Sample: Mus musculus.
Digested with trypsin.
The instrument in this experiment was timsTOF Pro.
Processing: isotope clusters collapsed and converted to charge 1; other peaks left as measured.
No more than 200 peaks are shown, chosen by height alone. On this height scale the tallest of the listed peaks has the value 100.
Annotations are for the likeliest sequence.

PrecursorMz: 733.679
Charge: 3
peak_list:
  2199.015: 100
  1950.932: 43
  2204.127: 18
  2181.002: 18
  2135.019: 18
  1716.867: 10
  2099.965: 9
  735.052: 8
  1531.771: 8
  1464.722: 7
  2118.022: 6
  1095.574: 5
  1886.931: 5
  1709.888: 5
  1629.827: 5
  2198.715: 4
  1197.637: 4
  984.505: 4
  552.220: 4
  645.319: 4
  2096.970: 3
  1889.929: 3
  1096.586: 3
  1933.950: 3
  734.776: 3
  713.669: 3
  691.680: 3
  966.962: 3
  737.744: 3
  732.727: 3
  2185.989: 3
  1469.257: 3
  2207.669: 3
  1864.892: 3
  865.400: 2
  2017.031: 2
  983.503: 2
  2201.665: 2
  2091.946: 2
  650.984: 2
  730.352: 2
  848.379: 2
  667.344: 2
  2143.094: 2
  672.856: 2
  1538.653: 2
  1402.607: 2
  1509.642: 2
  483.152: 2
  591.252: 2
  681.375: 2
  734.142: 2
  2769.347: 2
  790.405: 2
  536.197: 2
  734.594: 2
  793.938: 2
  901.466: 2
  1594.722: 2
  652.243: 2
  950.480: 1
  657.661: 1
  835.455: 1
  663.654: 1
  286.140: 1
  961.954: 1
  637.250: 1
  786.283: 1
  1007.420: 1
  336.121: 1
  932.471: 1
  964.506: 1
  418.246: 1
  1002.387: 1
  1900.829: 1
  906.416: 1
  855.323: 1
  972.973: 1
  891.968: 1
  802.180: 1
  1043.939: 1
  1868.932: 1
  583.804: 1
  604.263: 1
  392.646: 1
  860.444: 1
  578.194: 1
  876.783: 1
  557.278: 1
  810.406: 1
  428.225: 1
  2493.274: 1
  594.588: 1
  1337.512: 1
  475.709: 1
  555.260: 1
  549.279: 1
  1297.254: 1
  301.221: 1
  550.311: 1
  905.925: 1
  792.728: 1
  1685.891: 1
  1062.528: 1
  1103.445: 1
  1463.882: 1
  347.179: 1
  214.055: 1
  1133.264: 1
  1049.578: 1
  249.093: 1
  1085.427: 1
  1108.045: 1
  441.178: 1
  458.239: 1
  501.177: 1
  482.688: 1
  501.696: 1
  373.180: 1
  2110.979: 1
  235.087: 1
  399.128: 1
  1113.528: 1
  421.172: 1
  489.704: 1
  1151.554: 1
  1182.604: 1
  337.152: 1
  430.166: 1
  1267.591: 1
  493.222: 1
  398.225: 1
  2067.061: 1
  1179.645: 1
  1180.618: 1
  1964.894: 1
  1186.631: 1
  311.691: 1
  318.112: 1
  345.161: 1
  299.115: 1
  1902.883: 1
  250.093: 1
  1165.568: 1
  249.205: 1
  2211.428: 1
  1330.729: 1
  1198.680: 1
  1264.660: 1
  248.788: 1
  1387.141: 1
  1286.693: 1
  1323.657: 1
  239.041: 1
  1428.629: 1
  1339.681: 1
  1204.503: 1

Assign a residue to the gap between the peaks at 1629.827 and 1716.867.
Subtraction gives 87.040, which matches the residue mass of serine (S) (87.032).

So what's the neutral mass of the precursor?
Take the m/z, subtract 1.00728, multiply what remains by 3, and you get 2198.015 Da.

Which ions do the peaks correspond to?
428.225 y7 2+, 983.503 y8, 1197.637 y10, 672.856 y11 2+, 1629.827 y14, 1716.867 y15, 1950.932 y17, 650.984 y17 3+, 249.093 b2, 336.121 b3, 483.152 b4, 855.323 b8, 1002.387 b9, 1103.445 b10, 1538.653 b14, 1180.618 y10-NH3, 1886.931 y17-CH4SO, 966.962 y17-H2O 2+, 318.112 b3-H2O, 1085.427 b10-H2O, 2199.015 p

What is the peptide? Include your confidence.
TM(+15.99)SM(+15.99)SVDAFTIQGHLWQSK, very high